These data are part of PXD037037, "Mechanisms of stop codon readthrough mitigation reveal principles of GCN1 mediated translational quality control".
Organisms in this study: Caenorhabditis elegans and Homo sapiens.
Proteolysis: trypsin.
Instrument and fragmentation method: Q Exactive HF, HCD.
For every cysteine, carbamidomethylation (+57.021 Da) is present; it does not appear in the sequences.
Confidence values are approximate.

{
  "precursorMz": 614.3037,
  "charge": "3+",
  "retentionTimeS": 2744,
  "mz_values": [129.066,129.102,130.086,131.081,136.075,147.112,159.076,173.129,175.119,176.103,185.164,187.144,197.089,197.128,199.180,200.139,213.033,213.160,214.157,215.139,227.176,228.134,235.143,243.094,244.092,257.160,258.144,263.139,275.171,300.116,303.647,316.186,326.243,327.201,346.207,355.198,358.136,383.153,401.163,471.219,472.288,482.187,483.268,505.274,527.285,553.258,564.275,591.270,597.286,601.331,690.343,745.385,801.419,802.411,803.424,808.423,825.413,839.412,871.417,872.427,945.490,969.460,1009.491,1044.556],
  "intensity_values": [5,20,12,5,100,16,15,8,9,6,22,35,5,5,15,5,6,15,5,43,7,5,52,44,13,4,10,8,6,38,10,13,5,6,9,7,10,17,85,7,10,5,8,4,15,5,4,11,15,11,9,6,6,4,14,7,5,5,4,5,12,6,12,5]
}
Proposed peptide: VYNENLVHM(ox)IEHAQK, probability 99%
Mods: oxidation on M9
Molecular formula: C80H125N23O25S
Calculated mass: 1839.8938 Da
Precursor mass error: -2.4 ppm
Explained intensity: 35%
Bonds covered: 8 of 14
Taxon: Homo sapiens
Peak assignments: 129.102 -> y1-H2O; 130.086 -> y1-NH3; 136.075 -> imm. Y; 147.112 -> y1; 235.143 -> a2; 257.160 -> y2-H2O; 258.144 -> y2-NH3; 263.139 -> b2; 275.171 -> y2; 327.201 -> int NLV; 346.207 -> y3; 358.136 -> int NEN; 471.219 -> int NENL; 483.268 -> y4; 808.423 -> y7-CH4SO; 871.417 -> y14++; 872.427 -> y7; 945.490 -> y8-CH4SO; 1009.491 -> y8; 1044.556 -> y9-CH4SO